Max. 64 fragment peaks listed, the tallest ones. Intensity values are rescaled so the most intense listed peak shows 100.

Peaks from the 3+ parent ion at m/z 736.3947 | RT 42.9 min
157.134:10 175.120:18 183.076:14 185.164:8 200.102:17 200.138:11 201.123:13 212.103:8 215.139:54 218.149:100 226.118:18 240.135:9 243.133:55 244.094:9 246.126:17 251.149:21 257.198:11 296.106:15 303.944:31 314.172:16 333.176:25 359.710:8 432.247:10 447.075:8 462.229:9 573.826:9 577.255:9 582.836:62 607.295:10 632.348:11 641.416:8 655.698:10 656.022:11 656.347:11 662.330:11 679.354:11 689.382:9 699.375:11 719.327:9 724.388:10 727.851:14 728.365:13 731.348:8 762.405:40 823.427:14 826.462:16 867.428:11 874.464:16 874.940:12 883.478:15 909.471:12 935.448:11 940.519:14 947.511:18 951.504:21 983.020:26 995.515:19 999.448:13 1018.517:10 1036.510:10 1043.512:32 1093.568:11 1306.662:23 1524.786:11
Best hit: IEAQNKPFDAK(+14.02)SSVFVVDAK, probability 0.85
Mods: methylation on K11; Elemental formula: C100H159N25O31; Calculated monoisotopic mass: 2206.1634 Da; Precursor mass error: -0.5 ppm; Explained intensity: 52%; Neutral mass: 2206.162 Da
Ion assignments: 200.102 int(AQ) | 200.138 y2-H2O | 201.123 y2-NH3 | 215.139 a2 | 218.149 y2 | 243.133 b2 | 314.172 b3 | 333.176 y3 | 432.247 y4 | 573.826 y11-H2O^2 | 582.836 y11^2 | 762.405 y14^2 | 826.462 y15^2 | 874.464 y16-H2O^2 | 883.478 y16^2 | 947.511 y17^2 | 951.504 y9 | 983.020 y18^2 | 995.515 b18^2 | 1043.512 b9

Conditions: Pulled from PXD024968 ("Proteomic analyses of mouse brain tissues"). Organism(s): Mus musculus. The protein sample was treated with trypsin for digestion. Instrument: Q Exactive HF, HCD.